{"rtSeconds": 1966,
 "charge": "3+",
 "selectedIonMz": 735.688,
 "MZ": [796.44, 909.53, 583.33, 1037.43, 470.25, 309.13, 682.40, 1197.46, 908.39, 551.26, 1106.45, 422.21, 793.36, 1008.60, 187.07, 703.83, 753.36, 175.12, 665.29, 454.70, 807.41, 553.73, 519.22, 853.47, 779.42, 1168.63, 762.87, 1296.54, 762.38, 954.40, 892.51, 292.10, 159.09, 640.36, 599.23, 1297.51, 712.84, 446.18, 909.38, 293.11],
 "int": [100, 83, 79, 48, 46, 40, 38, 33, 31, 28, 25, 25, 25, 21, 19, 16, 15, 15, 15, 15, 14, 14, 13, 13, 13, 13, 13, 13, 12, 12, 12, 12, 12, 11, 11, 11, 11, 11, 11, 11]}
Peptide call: [Carbamidomethyl]-NHIENQDEC[Carbamidomethyl]VLNVISHAR 65%; NH[Carbamidomethyl]IENQDEC[Carbamidomethyl]VLNVISHAR 5%
Precursor neutral mass: 2204.042 Da
Fragment ions, assuming the first: y7 at 796.44 | y8 at 909.53 | y5 at 583.33 | b8 at 1037.43 | y4 at 470.25 | b2 at 309.13 | y6 at 682.40 | b9 at 1197.46 | b7 at 908.39 | b4 at 551.26 | b3 at 422.21 | b6 at 793.36 | y9 at 1008.60 | y1 at 175.12 | b7++ at 454.70 | b8++ at 519.22 | y7-NH3 at 779.42 | y10 at 1168.63 | b10 at 1296.54 | b2-NH3 at 292.10 | b9++ at 599.23 | b7-NH3++ at 446.18

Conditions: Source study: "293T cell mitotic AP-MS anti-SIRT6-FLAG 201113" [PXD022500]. In terms of species, the sample is from Homo sapiens. The sample: strain: HEK293T; material: cells; treatment: paclitaxel (mitotic arrest); time: mitosis; medium: DMEM with 10% fetal bovine serum; extract: anti-FLAG immunoprecipitation, in-gel digest. Protein cleavage by trypsin. The measurements used Q Exactive HF as the mass spectrometer and HCD for fragmentation.